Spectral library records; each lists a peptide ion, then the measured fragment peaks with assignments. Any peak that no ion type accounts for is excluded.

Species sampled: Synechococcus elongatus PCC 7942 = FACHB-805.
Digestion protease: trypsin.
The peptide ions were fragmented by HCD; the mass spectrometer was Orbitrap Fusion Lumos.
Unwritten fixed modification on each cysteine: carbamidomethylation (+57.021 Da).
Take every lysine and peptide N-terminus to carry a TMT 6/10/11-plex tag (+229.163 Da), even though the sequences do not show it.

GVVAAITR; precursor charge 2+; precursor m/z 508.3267
• 112.0870 17.3% imm. R-NH3
• 158.0926 23.4% y1-NH3
• 175.1192 100.0% y1
• 230.1706 92.6% intact tag
• 242.1505 4.0% int(VAA)
• 259.1406 31.6% y2-NH3
• 276.1669 8.8% y2
• 287.1921 12.7% b1
• 358.2657 12.5% a2
• 372.2261 4.7% y3-NH3
• 386.2603 20.3% b2
• 389.2516 3.8% y3
• 457.3341 4.2% a3
• 460.2888 4.5% y4
• 485.3287 23.6% b3
• 499.3215 7.4% precursor-H2O++
• 531.3259 8.7% y5
• 556.3661 46.5% b4
• 599.4131 5.4% a5
• 627.4034 89.8% b5
• 630.3940 13.6% y6
• 729.4641 7.0% y7
• 740.4875 24.3% b6
• 841.5305 4.8% b7
Assignment confidence: 99%

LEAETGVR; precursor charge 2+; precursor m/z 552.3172
• 112.0870 9.5% imm. R-NH3
• 158.0925 21.6% y1-NH3
• 175.1191 100.0% y1
• 230.1705 67.9% intact tag
• 257.1614 6.1% y2-NH3
• 274.1877 17.8% y2
• 314.1836 3.0% y3-NH3
• 315.2598 4.0% a1
• 343.2548 3.7% b1
• 432.2567 8.0% y4
• 444.3020 5.6% a2
• 472.2971 4.4% b2
• 543.3105 4.2% precursor-H2O++
• 543.3330 5.2% b3
• 632.3373 5.1% y6
• 644.3834 2.9% a4
• 672.3785 9.3% b4
• 761.3780 6.1% y7
• 773.4191 9.3% b5
• 802.4521 3.7% a6
• 830.4458 26.9% b6
Assignment confidence: 99%

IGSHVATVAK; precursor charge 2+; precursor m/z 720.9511
• 110.0713 5.1% imm. H
• 225.0980 3.1% int(SH)
• 230.1703 100.0% intact tag
• 237.1349 4.3% int(HV)
• 282.1198 7.5% int(GSH)
• 315.2594 25.0% a1
• 343.2543 26.3% b1
• 376.2759 33.7% y1
• 381.1877 5.1% int(GSHV)
• 397.7404 3.1% b6++
• 400.2758 15.6% b2
• 439.2574 5.9% b7-H2O++
• 447.3131 34.6% y2
• 459.3139 8.1% a3
• 487.3073 23.1% b3
• 546.3813 17.9% y3
• 549.8282 3.5% y9++
• 596.3719 21.9% a4
• 624.3667 46.1% b4
• 647.4286 26.9% y4
• 695.4394 12.7% a5
• 711.9446 13.1% precursor-H2O++
• 718.4659 59.2% y5
• 723.4346 36.3% b5
• 794.4718 19.1% b6
• 817.5344 27.8% y6
• 877.5106 5.5% b7-H2O
• 895.5199 11.5% b7
• 954.5919 13.5% y7
• 976.5787 5.7% b8-H2O
• 994.5876 13.0% b8
• 1041.6262 6.5% y8
• 1065.6250 11.5% b9
• 1098.6467 22.6% y9
Assignment confidence: 99%

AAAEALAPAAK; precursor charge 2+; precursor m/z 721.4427
• 230.1705 100.0% intact tag
• 273.2129 11.8% a1
• 301.2077 20.0% b1
• 344.2490 6.0% a2
• 372.2446 13.9% b2
• 376.2760 26.2% y1
• 415.2864 3.7% a3
• 443.2819 11.8% b3
• 447.3134 12.2% y2
• 518.3502 5.4% y3
• 544.3287 4.7% a4
• 572.3245 21.0% b4
• 615.4032 50.2% y4
• 643.3616 24.8% b5
• 686.4404 20.8% y5
• 712.4445 3.6% precursor-H2O++
• 728.4500 3.6% a6
• 756.4456 27.0% b6
• 799.5314 6.1% y6
• 827.4828 29.2% b7
• 870.5598 7.6% y7
• 999.6047 5.1% y8
• 1070.6454 4.5% y9
• 1141.6747 4.5% y10
Assignment confidence: 99%

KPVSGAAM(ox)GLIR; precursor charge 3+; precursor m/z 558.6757
• 158.0927 1.9% y1-NH3
• 175.1191 12.1% y1
• 230.1705 13.4% intact tag
• 271.1766 2.7% y2-NH3
• 294.2180 11.8% b1++
• 342.7444 1.3% b2++
• 392.2784 5.7% b3++
• 435.7945 2.8% b4++
• 446.2445 2.1% y9++
• 458.3091 3.9% y4
• 464.3051 2.2% b5++
• 499.8242 5.2% b6++
• 535.3429 6.3% b7++
• 537.3436 100.0% precursor-CH4SO+++
• 587.4279 4.7% b1
• 608.8590 1.5% b8++
• 637.3700 5.9% b9++
• 740.4421 3.0% y8-CH4SO
• 827.4731 6.5% y9-CH4SO
• 891.4762 1.6% y9
• 926.5400 1.8% y10-CH4SO
• 1023.5947 13.0% y11-CH4SO
• 1087.5897 3.1% y11
Assignment confidence: 99%

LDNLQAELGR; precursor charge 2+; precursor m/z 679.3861
• 112.0870 13.1% imm. R-NH3
• 157.1085 4.1% y1-H2O
• 158.0925 25.6% y1-NH3
• 173.0924 4.7% int(AE-CO)
• 175.1191 62.9% y1
• 201.0871 9.7% int(AE)
• 215.1142 29.4% y2-NH3
• 230.1706 100.0% intact tag
• 232.1407 17.9% y2
• 315.2598 29.7% a1
• 328.1982 19.3% y3-NH3
• 329.1459 5.3% int(QAE)
• 343.2547 28.0% b1
• 345.2249 59.1% y3
• 458.2817 66.3% b2
• 474.2673 6.7% y4
• 528.2766 4.3% y5-NH3
• 544.3298 5.1% a3
• 545.3040 14.1% y5
• 572.3248 53.9% b3
• 656.3378 5.0% y6-NH3
• 657.4173 14.1% a4
• 670.3801 12.3% precursor-H2O++
• 670.8748 31.8% precursor-NH3++
• 673.3636 16.2% y6
• 685.4083 46.0% b4
• 785.4732 9.3% a5
• 786.4450 11.7% y7
• 813.4673 41.3% b5
• 883.4610 6.4% y8-NH3
• 884.5071 29.3% b6
• 900.4902 67.5% y8
• 985.5527 11.8% a7
• 996.5221 6.6% b7-NH3
• 998.4899 4.2% y9-NH3
• 1013.5469 50.6% b7
• 1015.5162 43.3% y9
• 1126.6328 8.0% b8
Assignment confidence: 99%